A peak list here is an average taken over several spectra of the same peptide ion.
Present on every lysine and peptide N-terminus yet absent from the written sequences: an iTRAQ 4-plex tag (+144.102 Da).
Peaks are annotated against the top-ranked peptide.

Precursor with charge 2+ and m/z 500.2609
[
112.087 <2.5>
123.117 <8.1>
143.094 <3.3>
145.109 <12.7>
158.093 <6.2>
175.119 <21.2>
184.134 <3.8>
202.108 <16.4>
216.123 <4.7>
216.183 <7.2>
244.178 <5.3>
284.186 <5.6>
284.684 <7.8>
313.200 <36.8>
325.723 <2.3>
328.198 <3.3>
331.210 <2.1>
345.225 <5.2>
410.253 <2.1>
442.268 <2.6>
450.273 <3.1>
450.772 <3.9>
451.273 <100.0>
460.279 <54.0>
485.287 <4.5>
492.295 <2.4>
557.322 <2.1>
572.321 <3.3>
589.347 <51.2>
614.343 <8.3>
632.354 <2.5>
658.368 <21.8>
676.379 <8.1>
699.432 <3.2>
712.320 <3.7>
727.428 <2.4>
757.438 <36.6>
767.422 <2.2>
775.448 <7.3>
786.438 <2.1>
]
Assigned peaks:
immonium R-NH3: 112.087
whole tag: 145.109
y1-NH3: 158.093
y1: 175.119
a1: 216.183
b1: 244.178
b2-H3PO4: 313.200
y3-NH3: 328.198
y3: 345.225
prec-H3PO4^2: 451.273
b4-H3PO4: 557.322
y5-NH3: 572.321
y5: 589.347
b5-H3PO4: 614.343
y6-H3PO4: 658.368
b5: 712.320
b6-H3PO4: 727.428
Plausible peptides:
#1 VS[Phospho]FPGLR (0.95)
Mods: phosphorylation on S2
Formula: C40[13C]3H71N11[15N]O13P
Calculated mass: 998.5072 Da
Intensity explained: 61%
Residues the ladder does not order: F3-P4

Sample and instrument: Sample species: Mus musculus. How were the ions fragmented? By HCD.